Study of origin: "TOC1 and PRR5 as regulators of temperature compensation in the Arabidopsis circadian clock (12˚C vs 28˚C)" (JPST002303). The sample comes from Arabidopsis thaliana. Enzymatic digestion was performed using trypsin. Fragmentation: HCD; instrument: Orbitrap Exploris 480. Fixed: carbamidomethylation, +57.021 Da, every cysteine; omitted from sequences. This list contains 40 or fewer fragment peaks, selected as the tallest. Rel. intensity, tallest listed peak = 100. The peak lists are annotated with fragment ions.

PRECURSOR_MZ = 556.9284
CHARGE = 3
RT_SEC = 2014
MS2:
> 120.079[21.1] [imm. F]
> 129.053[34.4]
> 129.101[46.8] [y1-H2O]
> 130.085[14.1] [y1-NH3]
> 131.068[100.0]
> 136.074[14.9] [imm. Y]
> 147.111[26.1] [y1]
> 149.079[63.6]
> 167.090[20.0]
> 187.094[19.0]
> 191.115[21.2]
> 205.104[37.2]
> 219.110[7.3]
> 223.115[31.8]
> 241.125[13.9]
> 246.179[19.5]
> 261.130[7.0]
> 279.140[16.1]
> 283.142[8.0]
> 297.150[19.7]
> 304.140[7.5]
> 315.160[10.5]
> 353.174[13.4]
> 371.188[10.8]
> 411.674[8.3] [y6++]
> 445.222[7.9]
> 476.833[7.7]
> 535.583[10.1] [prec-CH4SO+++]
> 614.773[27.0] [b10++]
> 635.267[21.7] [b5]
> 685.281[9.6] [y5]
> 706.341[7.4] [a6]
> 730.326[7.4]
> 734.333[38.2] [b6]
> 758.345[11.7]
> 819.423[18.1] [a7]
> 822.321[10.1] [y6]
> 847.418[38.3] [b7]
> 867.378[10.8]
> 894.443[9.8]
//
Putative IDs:
#1 AERDYVIHEDFM[Oxidation]K, secure, 99%
Cleavages seen: 6 of 12
Measured neutral mass: 1667.763 Da